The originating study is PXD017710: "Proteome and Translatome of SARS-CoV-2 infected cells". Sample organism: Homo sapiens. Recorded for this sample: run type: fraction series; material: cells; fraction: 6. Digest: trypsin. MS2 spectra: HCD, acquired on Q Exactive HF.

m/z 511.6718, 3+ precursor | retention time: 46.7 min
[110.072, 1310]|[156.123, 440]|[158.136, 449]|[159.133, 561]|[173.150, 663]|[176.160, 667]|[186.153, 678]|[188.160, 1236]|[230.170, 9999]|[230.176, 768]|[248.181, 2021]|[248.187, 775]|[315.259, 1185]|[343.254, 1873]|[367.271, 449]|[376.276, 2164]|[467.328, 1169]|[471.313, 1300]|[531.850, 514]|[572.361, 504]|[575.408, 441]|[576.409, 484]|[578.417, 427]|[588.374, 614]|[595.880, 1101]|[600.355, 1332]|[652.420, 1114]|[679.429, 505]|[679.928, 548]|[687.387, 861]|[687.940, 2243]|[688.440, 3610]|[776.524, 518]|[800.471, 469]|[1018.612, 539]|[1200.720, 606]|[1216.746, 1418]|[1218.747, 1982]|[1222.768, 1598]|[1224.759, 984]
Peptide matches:
  [TMT6plex]-LQESLK[TMT6plex]K[TMT6plex] (99%)
Modified residues: a TMT 6/10/11-plex tag on the N-terminus, a TMT 6/10/11-plex tag on K6 and a TMT 6/10/11-plex tag on K7
Precursor mass error: +1.9 ppm
Stretches of unproven order: none
Peak identities: 230.170 intact tag, 376.276 y1, 343.254 b1, 600.355 b3, 471.313 b2, 315.259 a1, 467.328 y4++, 595.880 y6++, 687.387 b4, 531.850 y5++, 572.361 a3, 800.471 b5, 367.271 y2++